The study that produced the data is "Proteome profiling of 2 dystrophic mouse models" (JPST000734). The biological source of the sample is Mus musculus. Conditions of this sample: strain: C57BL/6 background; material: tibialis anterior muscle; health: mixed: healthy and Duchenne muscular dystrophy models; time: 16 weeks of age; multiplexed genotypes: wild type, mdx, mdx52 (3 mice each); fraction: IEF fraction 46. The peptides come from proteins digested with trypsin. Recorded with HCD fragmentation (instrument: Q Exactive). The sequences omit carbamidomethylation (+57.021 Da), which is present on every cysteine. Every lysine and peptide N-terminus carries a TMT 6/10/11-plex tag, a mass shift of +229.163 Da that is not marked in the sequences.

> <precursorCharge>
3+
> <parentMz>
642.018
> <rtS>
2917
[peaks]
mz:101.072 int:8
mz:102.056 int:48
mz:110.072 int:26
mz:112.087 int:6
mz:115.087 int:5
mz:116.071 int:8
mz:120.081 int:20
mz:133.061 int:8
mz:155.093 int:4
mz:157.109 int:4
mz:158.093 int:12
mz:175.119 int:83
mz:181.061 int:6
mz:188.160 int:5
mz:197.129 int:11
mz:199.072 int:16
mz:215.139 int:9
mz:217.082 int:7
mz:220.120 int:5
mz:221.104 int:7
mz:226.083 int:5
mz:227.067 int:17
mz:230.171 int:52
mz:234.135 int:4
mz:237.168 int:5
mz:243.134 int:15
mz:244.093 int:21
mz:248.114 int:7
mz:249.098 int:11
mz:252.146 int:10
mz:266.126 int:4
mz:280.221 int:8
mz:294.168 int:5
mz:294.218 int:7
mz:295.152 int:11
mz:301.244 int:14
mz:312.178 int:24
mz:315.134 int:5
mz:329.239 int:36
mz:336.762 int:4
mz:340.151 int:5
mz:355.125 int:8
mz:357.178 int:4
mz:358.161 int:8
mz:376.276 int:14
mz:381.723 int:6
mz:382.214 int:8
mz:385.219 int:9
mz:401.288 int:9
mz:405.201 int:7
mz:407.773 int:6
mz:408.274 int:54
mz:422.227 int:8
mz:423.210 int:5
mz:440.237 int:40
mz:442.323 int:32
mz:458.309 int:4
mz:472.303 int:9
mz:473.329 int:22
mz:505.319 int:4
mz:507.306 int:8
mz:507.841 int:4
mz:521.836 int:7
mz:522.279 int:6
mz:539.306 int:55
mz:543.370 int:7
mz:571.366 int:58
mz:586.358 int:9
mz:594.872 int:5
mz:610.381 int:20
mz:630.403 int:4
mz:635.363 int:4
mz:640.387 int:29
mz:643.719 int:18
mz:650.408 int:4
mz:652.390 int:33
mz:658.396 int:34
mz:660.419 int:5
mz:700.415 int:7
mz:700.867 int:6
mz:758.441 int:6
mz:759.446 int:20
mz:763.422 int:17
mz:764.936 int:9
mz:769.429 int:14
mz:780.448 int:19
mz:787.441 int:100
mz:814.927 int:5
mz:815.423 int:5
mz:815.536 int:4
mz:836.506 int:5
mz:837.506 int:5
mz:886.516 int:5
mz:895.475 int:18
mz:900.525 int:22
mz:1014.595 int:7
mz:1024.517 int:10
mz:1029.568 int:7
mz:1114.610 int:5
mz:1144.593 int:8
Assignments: [(101.072, "immonium Q"), (102.056, "immonium E"), (110.072, "immonium H"), (112.087, "immonium R-NH3"), (157.109, "y1-H2O"), (158.093, "y1-NH3"), (175.119, "y1"), (199.072, "internal ES-H2O"), (215.139, "internal LE-CO"), (217.082, "internal ES"), (230.171, "tag ion"), (243.134, "internal LE"), (244.093, "internal DQ"), (266.126, "internal QH"), (294.168, "y2-H2O"), (295.152, "y2-NH3"), (301.244, "a1"), (312.178, "y2"), (329.239, "b1"), (340.151, "internal LED-H2O"), (357.178, "internal DQL"), (358.161, "internal LED"), (382.214, "y6-NH3^2+"), (422.227, "y3-H2O"), (423.210, "y3-NH3"), (440.237, "y3"), (442.323, "b2"), (522.279, "y4-NH3"), (539.306, "y4"), (543.370, "a3"), (571.366, "b3"), (630.403, "a4"), (635.363, "y5-NH3"), (640.387, "b4-H2O"), (652.390, "y5"), (658.396, "b4"), (759.446, "a5"), (763.422, "y6-NH3"), (769.429, "b5-H2O"), (780.448, "y6"), (787.441, "b5"), (895.475, "y7"), (900.525, "b6"), (1024.517, "y8"), (1029.568, "b7"), (1144.593, "b8")]
Proposed sequence: VLESELEDQLVQHR
Assignment confidence: high
Modifications: only the fixed ones | Formula: C80[13C]4H139N22[15N]O28 | Monoisotopic mass: 1923.0264 Da | Share of listed intensity explained: 68% | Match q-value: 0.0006 | From protein: Pericentrin (Pcnt, P48725) | Organism: Mus musculus | Stretches of unproven order: none